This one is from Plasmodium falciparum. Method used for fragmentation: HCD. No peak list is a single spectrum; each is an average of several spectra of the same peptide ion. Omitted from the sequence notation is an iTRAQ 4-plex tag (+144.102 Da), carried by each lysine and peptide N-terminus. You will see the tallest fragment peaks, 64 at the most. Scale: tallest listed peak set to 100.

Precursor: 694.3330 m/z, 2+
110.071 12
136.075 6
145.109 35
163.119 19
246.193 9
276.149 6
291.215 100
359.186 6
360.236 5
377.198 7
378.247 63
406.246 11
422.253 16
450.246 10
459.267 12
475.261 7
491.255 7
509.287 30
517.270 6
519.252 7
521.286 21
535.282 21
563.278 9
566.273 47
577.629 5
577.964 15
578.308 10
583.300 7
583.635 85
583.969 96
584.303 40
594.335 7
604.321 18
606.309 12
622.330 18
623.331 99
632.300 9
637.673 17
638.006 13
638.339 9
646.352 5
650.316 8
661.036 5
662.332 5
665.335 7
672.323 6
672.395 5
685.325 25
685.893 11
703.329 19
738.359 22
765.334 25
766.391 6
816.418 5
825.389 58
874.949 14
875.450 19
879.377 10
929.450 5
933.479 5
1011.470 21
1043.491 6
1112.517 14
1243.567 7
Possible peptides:
1. MTWSDNMSK: near certain, 99%
Intensity explained: 46%; Cleavages seen: 8 of 8; Order taken from the database: none
Ions assigned:
110.071 12 none
136.075 6 none
145.109 35 cleaved tag
163.119 19 none
246.193 9 none
276.149 6 b1
291.215 100 y1
359.186 6 b2-H2O
360.236 5 y2-H2O
377.198 7 b2
378.247 63 y2
406.246 11 none
422.253 16 none
450.246 10 none
459.267 12 none
475.261 7 none
491.255 7 none
509.287 30 y3
517.270 6 none
519.252 7 none
521.286 21 none
535.282 21 a3
563.278 9 b3
566.273 47 none
577.629 5 none
577.964 15 none
578.308 10 none
583.300 7 none
583.635 85 none
583.969 96 none
584.303 40 none
594.335 7 none
604.321 18 none
606.309 12 y4-NH3
622.330 18 none
623.331 99 y4
632.300 9 b4-H2O
637.673 17 none
638.006 13 none
638.339 9 none
646.352 5 none
650.316 8 none
661.036 5 none
662.332 5 none
665.335 7 none
672.323 6 none
672.395 5 none
685.325 25 parent-H2O 2+
685.893 11 none
703.329 19 none
738.359 22 y5
765.334 25 b5
766.391 6 none
816.418 5 none
825.389 58 y6
874.949 14 none
875.450 19 none
879.377 10 b6
929.450 5 none
933.479 5 none
1011.470 21 y7
1043.491 6 none
1112.517 14 y8
1243.567 7 none